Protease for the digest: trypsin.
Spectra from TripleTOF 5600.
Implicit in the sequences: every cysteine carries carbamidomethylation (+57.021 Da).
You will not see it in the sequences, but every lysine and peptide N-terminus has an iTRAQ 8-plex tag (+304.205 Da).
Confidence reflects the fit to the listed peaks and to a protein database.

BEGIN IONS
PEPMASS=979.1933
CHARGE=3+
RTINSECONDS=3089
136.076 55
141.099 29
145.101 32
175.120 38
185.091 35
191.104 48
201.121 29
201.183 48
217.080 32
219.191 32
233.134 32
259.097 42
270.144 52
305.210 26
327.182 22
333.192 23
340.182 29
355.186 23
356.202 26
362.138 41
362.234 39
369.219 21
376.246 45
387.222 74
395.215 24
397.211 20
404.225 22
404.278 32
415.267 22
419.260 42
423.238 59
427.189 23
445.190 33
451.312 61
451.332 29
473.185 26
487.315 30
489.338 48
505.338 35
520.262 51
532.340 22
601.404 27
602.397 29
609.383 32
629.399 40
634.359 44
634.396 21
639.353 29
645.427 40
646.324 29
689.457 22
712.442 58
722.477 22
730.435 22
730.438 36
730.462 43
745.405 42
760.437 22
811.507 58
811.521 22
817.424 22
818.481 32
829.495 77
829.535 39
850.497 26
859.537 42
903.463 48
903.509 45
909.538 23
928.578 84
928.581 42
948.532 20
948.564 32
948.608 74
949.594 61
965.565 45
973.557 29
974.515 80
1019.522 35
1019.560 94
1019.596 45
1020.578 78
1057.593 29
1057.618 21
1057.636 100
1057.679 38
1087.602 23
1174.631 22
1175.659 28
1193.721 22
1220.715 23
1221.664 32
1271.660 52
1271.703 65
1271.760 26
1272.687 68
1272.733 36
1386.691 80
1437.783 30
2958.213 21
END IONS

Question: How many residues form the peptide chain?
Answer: 26 residues.

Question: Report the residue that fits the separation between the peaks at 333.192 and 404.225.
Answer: Measured gap 71.033 versus residue mass 71.037: a match to alanine (A).

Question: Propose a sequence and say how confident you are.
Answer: GGPLTVVEYSELDPSLASAVNQATGR
Confidence: near certain, 99%
Other candidates: none

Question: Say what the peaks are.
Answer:
m/z 136.08: imm Y
m/z 175.12: y1
m/z 305.21: tag ion
m/z 333.19: y3
m/z 362.23: b1
m/z 404.23: y4
m/z 419.26: b2
m/z 445.19: int SELD
m/z 629.40: b4
m/z 646.32: y6
m/z 712.44: b5-H2O
m/z 730.44: b5
m/z 745.41: y7
m/z 811.51: b6-H2O
m/z 829.50: b6
m/z 903.46: y9
m/z 928.58: b7
m/z 974.52: y10
m/z 1057.62: b8
m/z 1087.60: y11
m/z 1174.63: y12
m/z 1271.66: y13
m/z 1386.69: y14

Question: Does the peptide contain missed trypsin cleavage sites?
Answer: None.